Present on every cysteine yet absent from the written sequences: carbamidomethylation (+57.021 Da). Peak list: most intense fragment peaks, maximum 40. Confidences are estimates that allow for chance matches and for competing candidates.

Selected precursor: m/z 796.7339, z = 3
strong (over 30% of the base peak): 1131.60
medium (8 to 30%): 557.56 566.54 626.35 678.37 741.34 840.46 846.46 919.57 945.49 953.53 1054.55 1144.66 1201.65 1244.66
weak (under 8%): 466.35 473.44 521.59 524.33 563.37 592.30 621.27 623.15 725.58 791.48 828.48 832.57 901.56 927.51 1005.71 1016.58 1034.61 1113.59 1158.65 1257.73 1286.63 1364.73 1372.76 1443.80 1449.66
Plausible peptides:
* VFADTSPGAVAQIPDQLDVTGMR (very strong)
Modified residues: none
Calculated monoisotopic mass: 2387.1791 Da
Explained intensity: 60%
Bond coverage: 11 of 22
Explained peaks:
| m/z | ion |
|---|---|
| 563.37 | y5 |
| 566.54 | y10^2 |
| 621.27 | b6 |
| 623.15 | y11^2 |
| 678.37 | y6 |
| 791.48 | y7 |
| 828.48 | b9-18 |
| 846.46 | b9 |
| 901.56 | y8-18 |
| 919.57 | y8 |
| 927.51 | b10-18 |
| 945.49 | b10 |
| 1034.61 | y9 |
| 1113.59 | y10-18 |
| 1131.60 | y10 |
| 1144.66 | b12 |
| 1244.66 | y11 |
| 1257.73 | b13 |
| 1372.76 | y12 |
| 1443.80 | y13 |

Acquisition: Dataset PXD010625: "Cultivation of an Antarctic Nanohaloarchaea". Experimental condition: run type: fraction series; organism: Candidatus Nanohaloarchaeum antarcticus with Halorubrum lacusprofundi (enrichment co-culture); material: cells (whole cell protein extract); extract: SDS-PAGE gel slice, in-gel trypsin digest; fraction: gel slice 52-95 kDa. For digestion, trypsin was used. MS used: Orbitrap Fusion Lumos. Fragment masses are of low resolution, good to about 0.5 m/z.